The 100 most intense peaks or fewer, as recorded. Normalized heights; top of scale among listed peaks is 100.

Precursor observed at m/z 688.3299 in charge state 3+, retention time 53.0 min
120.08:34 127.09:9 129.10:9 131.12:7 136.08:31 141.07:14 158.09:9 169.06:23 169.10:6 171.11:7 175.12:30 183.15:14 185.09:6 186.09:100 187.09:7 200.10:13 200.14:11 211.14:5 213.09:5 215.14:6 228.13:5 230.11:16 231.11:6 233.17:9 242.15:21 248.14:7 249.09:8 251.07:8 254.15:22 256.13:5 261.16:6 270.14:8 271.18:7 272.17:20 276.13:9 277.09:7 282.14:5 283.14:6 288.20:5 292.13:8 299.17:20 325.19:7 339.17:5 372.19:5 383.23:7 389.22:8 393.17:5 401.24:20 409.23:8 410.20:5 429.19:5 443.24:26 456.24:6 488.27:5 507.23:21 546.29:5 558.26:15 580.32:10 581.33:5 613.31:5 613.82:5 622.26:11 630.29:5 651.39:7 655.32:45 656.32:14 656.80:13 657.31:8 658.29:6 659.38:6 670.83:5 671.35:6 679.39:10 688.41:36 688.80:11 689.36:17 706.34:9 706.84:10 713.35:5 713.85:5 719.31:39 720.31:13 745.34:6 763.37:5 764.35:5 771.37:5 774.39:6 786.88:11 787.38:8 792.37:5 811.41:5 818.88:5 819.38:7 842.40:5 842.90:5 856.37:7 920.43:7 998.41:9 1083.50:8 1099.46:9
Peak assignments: 175.12 = y1 | 507.23 = y4 | 622.26 = y5 | 719.31 = y6 | 856.37 = y7 | 745.34 = y12 2+ | 818.88 = y13 2+ | 186.09 = b2 | 299.17 = b3 | 443.24 = y4-CH4SO | 558.26 = y5-CH4SO | 655.32 = y6-CH4SO | 792.37 = y7-CH4SO | 920.43 = y8-CH4SO | 1083.50 = y9-CH4SO | 713.35 = y12-CH4SO 2+ | 786.88 = y13-CH4SO 2+ | 169.06 = b2-NH3 | 282.14 = b3-NH3 | 410.20 = b4-NH3 | 158.09 = a2 | 271.18 = a3 | 389.22 = internal IQF | 393.17 = internal TQY | 429.19 = internal YQH | 120.08 = immonium F | 136.08 = immonium Y | 187.09 = b2 isotope | 656.32 = y6-CH4SO isotope | 713.85 = y12-CH4SO 2+ isotope | 720.31 = y6 isotope | 787.38 = y13-CH4SO 2+ isotope | 819.38 = y13 2+ isotope
Proposed sequence: ANIQFITQYQHPN[Deamidated]GQM[Oxidation]R
Estimated confidence: very strong, 99%
Formula: C89H135N27O28S | Calculated mass: 2061.9691 Da | Error: -0.6 ppm | Bond coverage: 9 of 16 | Taxon: Salpingoeca rosetta | Neutral mass: 2061.968 Da | Order taken from the database: A1-N2, I6-Q10, G14-M16

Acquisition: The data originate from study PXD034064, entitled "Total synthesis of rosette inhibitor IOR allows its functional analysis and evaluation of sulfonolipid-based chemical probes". For digestion, trypsin was used.